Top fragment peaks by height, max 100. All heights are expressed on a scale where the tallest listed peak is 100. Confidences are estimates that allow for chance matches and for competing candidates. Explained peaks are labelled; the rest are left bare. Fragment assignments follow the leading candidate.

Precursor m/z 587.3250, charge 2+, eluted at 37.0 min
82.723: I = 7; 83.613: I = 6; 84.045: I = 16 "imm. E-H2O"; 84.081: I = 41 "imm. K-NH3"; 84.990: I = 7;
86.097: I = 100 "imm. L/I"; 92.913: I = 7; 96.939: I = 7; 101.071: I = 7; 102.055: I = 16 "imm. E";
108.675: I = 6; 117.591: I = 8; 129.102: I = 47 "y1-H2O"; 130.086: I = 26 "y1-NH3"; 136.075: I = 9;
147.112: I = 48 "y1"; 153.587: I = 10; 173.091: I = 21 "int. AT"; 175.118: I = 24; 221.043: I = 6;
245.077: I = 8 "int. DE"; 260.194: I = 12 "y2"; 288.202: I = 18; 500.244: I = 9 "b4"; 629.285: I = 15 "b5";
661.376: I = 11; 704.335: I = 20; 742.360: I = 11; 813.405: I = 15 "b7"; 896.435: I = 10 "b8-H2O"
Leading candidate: RLDDEIATIK, probability 99%
Modifications: none
Formula: C50H88N14O18
Calculated mass: 1172.6401 Da
Precursor mass error: -4.0 ppm
Matched intensity: 70%
Bond coverage: 5 of 9
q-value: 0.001
Protein: HTH HARE-type domain-containing protein (NITMOv2_0042, A0A0K2G697)
Protein positions: 31-40
Species: Nitrospira moscoviensis
Neutral mass: 1172.635 Da
Order not shown by the fragments: R1-D4, I6-A7

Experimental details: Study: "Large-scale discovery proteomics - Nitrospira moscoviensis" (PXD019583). Sample from Nitrospira moscoviensis. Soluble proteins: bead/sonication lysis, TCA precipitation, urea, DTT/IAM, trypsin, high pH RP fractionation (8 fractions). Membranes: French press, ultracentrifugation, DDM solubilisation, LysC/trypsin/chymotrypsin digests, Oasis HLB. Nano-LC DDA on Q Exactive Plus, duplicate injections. Experimental condition: run type: fraction series; strain: M-1; genome: NZ_CP011801.1; material: cells; medium: NOB mineral salts medium with nitrite; setting: membrane bioreactor, steady state; extract: soluble protein fraction, high pH reversed-phase fractionated; fraction: high pH fraction 2. The digesting enzyme was trypsin.